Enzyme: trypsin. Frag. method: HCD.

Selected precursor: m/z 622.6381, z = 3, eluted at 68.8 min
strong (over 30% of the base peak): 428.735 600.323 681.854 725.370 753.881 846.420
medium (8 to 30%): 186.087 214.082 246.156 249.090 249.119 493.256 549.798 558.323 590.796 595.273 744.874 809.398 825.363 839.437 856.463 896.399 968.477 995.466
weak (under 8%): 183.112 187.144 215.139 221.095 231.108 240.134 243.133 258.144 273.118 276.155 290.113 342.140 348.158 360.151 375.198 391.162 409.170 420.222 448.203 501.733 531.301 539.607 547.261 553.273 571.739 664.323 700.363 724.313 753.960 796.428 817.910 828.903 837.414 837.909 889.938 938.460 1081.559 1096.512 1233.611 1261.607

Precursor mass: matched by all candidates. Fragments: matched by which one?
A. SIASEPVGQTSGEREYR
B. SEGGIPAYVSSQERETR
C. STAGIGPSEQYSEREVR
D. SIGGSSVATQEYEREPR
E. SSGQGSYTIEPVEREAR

E, sequence SSGQGSYTIEPVEREAR.

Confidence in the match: almost certain
Assigned peaks: 186.087 is int(GQ), 187.144 is int(TI-CO), 214.082 is b3-H2O, 215.139 is int(TI), 243.133 is int(IE), 246.156 is y2, 273.118 is int(SGQ), 342.140 is b4-H2O, 360.151 is b4, 375.198 is y3, 409.170 is int(GSYT), 420.222 is y7-NH3(2+), 428.735 is y7(2+), 493.256 is y8(2+), 531.301 is y4, 549.798 is y9(2+), 600.323 is y10(2+), 681.854 is y11(2+), 725.370 is y12(2+), 744.874 is y13-H2O(2+), 753.881 is y13(2+), 809.398 is y14-NH3(2+), 817.910 is y14(2+), 837.414 is y15-H2O(2+), 837.909 is y15-NH3(2+), 839.437 is y7-NH3, 846.420 is y15(2+), 856.463 is y7, 889.938 is y16(2+), 968.477 is y8-NH3, 1081.559 is y9-NH3